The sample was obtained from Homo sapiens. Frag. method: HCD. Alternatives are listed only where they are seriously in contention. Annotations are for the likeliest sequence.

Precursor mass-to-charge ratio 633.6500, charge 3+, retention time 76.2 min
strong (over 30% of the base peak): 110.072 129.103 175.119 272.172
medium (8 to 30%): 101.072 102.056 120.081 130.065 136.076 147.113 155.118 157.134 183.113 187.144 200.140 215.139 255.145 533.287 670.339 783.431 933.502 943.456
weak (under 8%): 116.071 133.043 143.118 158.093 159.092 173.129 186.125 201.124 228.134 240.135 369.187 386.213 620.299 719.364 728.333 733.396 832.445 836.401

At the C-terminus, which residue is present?
It is arginine (R).

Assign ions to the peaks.
175.119 (y1 +R), 272.172 (y2 +P), 386.213 (y3 +N), 533.287 (y4 +F), 670.339 (y5 +H), 783.431 (y6 +L), 943.456 (y7 +C[+57.0215]), 836.401 (y14++), 228.134 (b2 +NL), 158.093 (y1-NH3), 255.145 (y2-NH3), 369.187 (y3-NH3), 200.140 (a2), 186.125 (int(GK)), 110.072 (H immonium), 120.081 (F immonium), 133.043 (C(cam) immonium)

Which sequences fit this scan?
NLGKDSNNLC[+57.0215]LHFNPR, probability 0.99

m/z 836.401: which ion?
The signal at m/z 836.401 corresponds to y14++, namely the last 14 residues (GKDSNNLCLHFNPR), charge 2+.